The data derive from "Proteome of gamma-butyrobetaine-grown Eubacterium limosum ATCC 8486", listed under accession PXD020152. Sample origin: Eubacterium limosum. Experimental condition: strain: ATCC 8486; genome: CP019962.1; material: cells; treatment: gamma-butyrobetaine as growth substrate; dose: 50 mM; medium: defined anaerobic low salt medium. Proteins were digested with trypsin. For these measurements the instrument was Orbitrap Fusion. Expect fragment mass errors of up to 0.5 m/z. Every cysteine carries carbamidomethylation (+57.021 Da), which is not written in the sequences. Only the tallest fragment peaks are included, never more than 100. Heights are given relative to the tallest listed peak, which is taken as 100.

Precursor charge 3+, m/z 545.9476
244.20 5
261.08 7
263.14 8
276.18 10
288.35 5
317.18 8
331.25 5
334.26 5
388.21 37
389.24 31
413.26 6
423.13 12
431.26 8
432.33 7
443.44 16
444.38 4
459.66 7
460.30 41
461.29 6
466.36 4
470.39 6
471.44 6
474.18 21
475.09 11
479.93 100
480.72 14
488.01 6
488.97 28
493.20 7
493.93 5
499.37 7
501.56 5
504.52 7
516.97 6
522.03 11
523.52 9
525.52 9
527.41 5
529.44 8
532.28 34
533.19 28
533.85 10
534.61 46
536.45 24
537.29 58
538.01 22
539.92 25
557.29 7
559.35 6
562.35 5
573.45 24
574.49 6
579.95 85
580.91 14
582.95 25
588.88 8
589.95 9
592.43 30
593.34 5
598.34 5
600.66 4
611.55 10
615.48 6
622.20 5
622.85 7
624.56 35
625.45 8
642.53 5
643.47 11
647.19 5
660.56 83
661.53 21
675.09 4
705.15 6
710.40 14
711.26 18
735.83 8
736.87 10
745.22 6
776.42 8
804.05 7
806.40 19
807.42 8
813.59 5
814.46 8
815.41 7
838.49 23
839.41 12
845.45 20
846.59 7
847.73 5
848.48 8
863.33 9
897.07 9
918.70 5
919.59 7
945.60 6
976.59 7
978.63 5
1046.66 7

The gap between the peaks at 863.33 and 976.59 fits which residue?
A residue mass of 113.08, that of leucine or isoleucine (L/I), matches the observed gap of 113.26.

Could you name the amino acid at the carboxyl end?
Lysine, i.e. K.

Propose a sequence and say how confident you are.
1) M[Oxidation]EDSLLASISIAQNK, 0.99

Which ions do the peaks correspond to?
460.30: y4, 573.45: y5, 660.56: y6, 466.36: y9++, 592.43: b5, 776.42: b7, 863.33: b8, 976.59: b9, 488.97: b9++, 532.28: b10++, 588.88: b11++, 624.56: b12++, 643.47: y6-NH3, 845.45: b8-H2O, 479.93: b9-H2O++, 574.49: y5 isotope, 593.34: b5 isotope, 661.53: y6 isotope, 846.59: b8-H2O isotope